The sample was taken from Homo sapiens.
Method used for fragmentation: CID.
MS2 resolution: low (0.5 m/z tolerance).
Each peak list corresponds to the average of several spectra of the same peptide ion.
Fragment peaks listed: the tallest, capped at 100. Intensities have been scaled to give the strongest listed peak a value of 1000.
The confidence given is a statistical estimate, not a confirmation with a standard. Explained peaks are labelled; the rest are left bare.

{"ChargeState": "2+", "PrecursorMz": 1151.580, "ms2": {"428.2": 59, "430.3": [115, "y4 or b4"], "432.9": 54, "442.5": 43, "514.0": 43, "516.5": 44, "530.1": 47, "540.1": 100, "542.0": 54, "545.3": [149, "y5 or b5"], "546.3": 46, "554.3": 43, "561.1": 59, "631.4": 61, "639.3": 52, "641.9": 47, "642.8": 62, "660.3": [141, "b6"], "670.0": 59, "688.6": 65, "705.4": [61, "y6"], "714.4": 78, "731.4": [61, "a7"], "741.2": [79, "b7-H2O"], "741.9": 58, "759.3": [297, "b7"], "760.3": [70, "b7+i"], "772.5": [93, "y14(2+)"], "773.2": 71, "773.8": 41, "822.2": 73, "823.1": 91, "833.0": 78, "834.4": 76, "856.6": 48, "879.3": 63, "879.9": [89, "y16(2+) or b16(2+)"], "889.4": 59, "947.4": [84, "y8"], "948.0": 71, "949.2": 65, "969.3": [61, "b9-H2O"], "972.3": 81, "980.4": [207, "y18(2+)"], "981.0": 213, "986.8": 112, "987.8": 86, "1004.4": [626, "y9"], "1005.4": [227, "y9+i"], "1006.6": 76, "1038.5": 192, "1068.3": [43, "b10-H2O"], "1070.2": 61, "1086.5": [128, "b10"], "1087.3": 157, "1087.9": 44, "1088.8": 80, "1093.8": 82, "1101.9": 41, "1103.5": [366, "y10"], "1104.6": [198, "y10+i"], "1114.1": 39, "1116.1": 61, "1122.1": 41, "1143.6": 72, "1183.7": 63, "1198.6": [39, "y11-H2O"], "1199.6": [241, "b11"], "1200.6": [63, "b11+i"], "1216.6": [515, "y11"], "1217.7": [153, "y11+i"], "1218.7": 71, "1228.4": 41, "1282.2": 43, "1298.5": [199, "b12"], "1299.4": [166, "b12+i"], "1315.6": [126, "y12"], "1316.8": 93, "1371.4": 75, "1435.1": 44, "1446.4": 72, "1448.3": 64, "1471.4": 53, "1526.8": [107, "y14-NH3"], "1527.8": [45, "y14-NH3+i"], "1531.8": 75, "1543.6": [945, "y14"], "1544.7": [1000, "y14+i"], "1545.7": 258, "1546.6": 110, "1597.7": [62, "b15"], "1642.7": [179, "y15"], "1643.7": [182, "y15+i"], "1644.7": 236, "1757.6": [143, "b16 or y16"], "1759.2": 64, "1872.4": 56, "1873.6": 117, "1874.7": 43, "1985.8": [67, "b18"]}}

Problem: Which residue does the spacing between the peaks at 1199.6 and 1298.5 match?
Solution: Between the peaks lies a gap of 98.9, matching valine (V), for which the residue mass is 99.1.

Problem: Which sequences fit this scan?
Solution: VKDSDDVPMVLVGNKC(+57.02)DLAAR (prob. 99%)

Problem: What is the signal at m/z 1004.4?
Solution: The signal at m/z 1004.4 corresponds to y9, namely the last 9 residues (GNKCDLAAR), charge 1+.

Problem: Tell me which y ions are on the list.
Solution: y6, y8, y9, y10, y11, y12, y14, y15 and y18.